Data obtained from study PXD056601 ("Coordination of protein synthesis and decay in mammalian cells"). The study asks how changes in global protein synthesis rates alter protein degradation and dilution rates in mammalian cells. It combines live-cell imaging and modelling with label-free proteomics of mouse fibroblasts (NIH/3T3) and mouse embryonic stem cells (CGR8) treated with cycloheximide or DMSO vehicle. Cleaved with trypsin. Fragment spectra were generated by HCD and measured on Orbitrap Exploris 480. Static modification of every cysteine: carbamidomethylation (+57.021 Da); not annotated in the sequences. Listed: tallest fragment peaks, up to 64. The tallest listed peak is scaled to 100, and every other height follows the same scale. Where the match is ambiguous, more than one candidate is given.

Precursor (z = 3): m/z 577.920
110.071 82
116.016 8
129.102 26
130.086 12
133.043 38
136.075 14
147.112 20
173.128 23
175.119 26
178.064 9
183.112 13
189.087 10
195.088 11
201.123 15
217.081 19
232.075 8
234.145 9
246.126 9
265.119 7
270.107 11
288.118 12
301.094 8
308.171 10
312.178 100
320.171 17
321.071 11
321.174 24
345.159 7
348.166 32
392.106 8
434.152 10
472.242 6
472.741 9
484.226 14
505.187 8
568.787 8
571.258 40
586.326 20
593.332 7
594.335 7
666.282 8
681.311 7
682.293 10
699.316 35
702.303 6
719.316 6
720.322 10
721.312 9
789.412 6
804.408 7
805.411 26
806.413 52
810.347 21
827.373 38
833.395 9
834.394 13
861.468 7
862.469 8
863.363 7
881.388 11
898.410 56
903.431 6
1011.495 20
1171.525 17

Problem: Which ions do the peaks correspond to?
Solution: y1 +R 175.119 | y2 +H 312.178 | y4 +GD 484.226 | y5 +S 571.258 | y6 +Q 699.316 | y7 +Q 827.373 | y8 +A 898.410 | y9 +L 1011.495 | y10 +C 1171.525 | y11^2 +C 666.282 | b2 +IS 201.123 | y6-H2O 681.311 | y6-NH3 682.293 | y7-NH3 810.347 | y8-NH3 881.388 | b2-H2O 183.112 | a2 173.128 | SE-CO internal 189.087 | SE internal 217.081 | AC internal 232.075 | SEA-H2O internal 270.107 | SEA internal 288.118 | CC internal 321.071 | CLA internal 345.159 | ACC internal 392.106 | CCL internal 434.152 | ACCL internal 505.187 | imm H 110.071 | imm C(cam) 133.043

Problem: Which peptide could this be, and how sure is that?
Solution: ISEACCLAQQSGDHR, probability 99%

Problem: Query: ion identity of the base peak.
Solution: m/z 312.178 corresponds to y2, i.e. the last 2 residues (HR), charge 1+.